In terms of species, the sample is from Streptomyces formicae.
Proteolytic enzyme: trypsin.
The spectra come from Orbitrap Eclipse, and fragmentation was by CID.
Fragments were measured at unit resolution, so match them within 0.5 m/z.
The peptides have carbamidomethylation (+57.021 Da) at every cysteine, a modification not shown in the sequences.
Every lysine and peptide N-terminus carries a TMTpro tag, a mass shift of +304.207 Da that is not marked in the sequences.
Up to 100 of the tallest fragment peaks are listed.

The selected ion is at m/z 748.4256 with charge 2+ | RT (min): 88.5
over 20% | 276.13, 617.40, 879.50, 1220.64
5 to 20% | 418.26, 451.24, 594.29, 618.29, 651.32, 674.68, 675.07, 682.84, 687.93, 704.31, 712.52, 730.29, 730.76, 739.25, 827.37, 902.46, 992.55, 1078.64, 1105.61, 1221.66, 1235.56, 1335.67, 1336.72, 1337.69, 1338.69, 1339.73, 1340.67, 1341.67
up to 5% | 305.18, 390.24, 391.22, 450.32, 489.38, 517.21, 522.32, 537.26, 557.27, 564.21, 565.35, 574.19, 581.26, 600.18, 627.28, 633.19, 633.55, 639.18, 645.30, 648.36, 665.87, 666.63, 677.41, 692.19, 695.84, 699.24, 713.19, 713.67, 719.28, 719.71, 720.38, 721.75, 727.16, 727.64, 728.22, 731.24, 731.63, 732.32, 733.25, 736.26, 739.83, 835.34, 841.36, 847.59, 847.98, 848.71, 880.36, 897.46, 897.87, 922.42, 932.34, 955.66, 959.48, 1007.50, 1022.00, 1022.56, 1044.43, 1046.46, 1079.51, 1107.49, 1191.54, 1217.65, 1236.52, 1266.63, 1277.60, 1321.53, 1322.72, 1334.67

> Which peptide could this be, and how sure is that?
1. LAQFDILDTR (confidence 99%)

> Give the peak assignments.
* 276.13 = y2
* 879.50 = y7
* 1007.50 = y8
* 1078.64 = y9
* 418.26 = b1
* 489.38 = b2
* 992.55 = b6
* 1105.61 = b7
* 1220.64 = b8
* 617.40 = y5 or b3
* 739.25 = p-H2O++
* 880.36 = y7 isotope
* 1079.51 = y9 isotope
* 1221.66 = b8 isotope

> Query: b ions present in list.
b1, b2, b6, b7 and b8.

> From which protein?
Alkaline phosphatase (KY5_2288c, A0A291Q712), residues 327 to 336; it is shared, with other genes numbering 1.

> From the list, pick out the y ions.
y2, y7, y8 and y9.